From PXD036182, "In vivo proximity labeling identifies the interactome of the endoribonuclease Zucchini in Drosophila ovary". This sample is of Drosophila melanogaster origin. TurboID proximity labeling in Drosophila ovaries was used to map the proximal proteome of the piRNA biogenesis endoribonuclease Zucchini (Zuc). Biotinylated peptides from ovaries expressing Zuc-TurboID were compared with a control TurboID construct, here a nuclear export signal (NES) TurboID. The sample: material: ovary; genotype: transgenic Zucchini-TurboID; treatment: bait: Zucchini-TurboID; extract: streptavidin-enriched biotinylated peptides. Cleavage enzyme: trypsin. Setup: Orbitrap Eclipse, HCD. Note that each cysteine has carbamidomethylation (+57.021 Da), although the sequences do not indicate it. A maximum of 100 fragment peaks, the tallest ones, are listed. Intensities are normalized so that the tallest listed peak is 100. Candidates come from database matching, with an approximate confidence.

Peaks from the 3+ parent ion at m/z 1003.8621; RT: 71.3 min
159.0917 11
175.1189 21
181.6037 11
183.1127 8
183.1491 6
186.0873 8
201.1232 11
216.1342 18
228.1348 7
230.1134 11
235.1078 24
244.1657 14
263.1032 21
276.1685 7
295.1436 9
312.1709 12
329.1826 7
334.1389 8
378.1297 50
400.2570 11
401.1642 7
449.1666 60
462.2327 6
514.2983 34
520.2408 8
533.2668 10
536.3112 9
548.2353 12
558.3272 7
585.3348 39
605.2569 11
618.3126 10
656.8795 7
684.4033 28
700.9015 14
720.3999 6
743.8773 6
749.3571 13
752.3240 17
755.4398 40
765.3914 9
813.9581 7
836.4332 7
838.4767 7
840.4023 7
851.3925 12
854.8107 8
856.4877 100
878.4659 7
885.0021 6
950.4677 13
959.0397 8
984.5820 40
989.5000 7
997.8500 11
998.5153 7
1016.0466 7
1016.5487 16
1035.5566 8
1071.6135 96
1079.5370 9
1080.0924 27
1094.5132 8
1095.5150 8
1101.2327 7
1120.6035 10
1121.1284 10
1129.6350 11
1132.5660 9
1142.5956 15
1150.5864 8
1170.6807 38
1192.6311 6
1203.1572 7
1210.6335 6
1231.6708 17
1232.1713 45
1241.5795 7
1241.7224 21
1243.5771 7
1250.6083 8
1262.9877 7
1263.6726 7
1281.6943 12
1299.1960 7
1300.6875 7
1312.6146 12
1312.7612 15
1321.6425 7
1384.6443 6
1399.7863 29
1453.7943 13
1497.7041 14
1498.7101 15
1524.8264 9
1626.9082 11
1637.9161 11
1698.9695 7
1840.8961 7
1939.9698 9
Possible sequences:
1. DFDAVGFVKDFAAGGISAAVSKTAVAPIER [secure]
Molecular formula: C136H213N35O42 | Monoisotopic mass: 3008.5607 Da | Bonds covered: 25 of 29 | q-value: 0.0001 | Protein match: ADP,ATP carrier protein (sesB, Q26365) | Position in protein: 17-46 | Organism: Drosophila melanogaster | Precursor neutral mass: 3008.564 Da
Peak assignments: 175.12 (y1+), 514.30 (y4+), 585.33 (y5+), 684.40 (y6+), 755.44 (y7+), 856.49 (y8+), 984.58 (y9+), 1071.61 (y10+), 536.31 (y10++), 1170.68 (y11+), 1241.72 (y12+), 1312.76 (y13+), 656.88 (y13++), 1399.79 (y14+), 1626.91 (y17+), 813.96 (y17++), 885.00 (y19++), 1016.05 (y21++), 1080.09 (y22++), 1129.64 (y23++), 1203.16 (y24++), 1231.67 (y25++), 263.10 (b2+), 378.13 (b3+), 449.17 (b4+), 548.24 (b5+), 605.26 (b6+), 752.32 (b7+), 851.39 (b8+), 1094.51 (b10+), 1241.58 (b11+), 1312.61 (b12+), 1497.70 (b15+), 749.36 (b15++), 838.48 (y8-H2O+), 840.40 (b17-H2O++), 235.11 (a2+), 520.24 (a5+), 997.85 (parent-H2O+++), 183.11 (int(IS-H2O)), 186.09 (int(AGG)), 201.12 (int(IS)), 216.13 (int(SK)), 228.13 (int(AVG)), 230.11 (int(SAA)), 329.18 (int(GISA)), 334.14 (int(FDA)), 400.26 (int(KTAV)), 462.23 (int(KDFA)), 1016.55 (y21++ isotope), 1095.52 (b10+ isotope), 1232.17 (y25++ isotope), 1498.71 (b15+ isotope)